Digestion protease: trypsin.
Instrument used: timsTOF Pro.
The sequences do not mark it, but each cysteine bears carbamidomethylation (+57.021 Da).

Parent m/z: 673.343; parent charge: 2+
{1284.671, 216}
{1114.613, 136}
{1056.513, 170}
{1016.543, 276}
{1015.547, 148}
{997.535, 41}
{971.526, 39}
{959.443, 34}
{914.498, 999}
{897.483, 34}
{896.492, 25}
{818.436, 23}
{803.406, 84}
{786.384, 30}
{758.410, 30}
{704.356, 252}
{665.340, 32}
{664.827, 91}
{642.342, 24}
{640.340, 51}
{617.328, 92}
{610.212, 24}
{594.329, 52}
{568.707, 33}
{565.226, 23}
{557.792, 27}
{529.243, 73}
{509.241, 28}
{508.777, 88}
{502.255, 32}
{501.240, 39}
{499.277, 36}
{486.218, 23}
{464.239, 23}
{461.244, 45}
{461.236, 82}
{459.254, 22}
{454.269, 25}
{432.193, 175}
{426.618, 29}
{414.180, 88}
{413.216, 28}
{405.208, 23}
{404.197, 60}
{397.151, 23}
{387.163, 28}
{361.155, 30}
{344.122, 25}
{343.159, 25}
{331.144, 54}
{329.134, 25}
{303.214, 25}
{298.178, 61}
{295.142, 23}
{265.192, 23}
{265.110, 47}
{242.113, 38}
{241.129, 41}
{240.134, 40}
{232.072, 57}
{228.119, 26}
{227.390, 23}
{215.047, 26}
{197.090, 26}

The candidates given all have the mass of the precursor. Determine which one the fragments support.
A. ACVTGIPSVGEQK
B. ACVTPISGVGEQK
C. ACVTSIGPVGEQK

Answer: B, ACVTPISGVGEQK.

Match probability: 99%
Marked peaks: 232.072 -> b2; 298.178 -> internal-VTP; 331.144 -> b3; 343.159 -> internal-GVGE; 361.155 -> internal-CVT; 404.197 -> a4; 414.180 -> b4-H2O; 432.193 -> b4; 454.269 -> internal-PISGV; 461.236 -> y4; 499.277 -> y10-H2O++; 529.243 -> b5; 617.328 -> y6; 664.827 -> prec-NH3++; 704.356 -> y7; 786.384 -> b8; 896.492 -> y9-H2O; 914.498 -> y9; 997.535 -> y10-H2O; 1015.547 -> y10; 1114.613 -> y11